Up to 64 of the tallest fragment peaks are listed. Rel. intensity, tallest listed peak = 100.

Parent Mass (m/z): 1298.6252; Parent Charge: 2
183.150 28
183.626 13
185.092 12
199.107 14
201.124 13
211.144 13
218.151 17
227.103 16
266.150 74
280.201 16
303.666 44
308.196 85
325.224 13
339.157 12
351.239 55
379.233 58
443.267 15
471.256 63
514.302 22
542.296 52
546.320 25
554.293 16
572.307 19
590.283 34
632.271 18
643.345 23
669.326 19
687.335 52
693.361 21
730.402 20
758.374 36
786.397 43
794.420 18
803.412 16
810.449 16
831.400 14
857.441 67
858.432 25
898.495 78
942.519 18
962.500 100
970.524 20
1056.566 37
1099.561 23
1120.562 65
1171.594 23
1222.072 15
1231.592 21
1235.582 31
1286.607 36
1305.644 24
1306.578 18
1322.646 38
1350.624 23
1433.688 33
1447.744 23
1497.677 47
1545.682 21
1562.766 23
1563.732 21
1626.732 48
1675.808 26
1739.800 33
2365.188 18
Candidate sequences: {"APPIYTDVLEFDDGTPATM[Oxidation]SQIAK": "99%"}
Modifications: oxidation on M19
Molecular formula: C115H178N26O40S
Monoisotopic mass: 2595.2414 Da
Matched intensity: 67%
From protein: Cytochrome c1, heme protein, mitochondrial (CYC1, P08574)
Protein's organism: Homo sapiens
Peak assignments:
  218.151 y2
  546.320 y5
  693.361 y6
  794.420 y7
  962.500 y9
  1120.562 y11
  1235.582 y12
  1350.624 y13
  1497.677 y14
  1626.732 y15
  1739.800 y16
  266.150 b3
  379.233 b4
  542.296 b5
  643.345 b6
  758.374 b7
  857.441 b8
  970.524 b9
  1099.561 b10
  201.124 y2-NH3
  898.495 y9-CH4SO
  1056.566 y11-CH4SO
  1171.594 y12-CH4SO
  1433.688 y14-CH4SO
  1675.808 y16-CH4SO
  351.239 a4
  514.302 a5
  183.150 internal-PI-CO
  199.107 internal-TP
  211.144 internal-PI
  308.196 internal-PPI
  572.307 internal-PPIYT
  590.283 internal-PIYTD
  632.271 internal-PATM[Oxidation]SQ
  687.335 internal-PPIYTD

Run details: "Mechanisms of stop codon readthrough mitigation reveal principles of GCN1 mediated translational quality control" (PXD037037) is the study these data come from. The study covers Caenorhabditis elegans and Homo sapiens. The protein sample was treated with trypsin for digestion. Instrument: Q Exactive HF; fragmentation: HCD.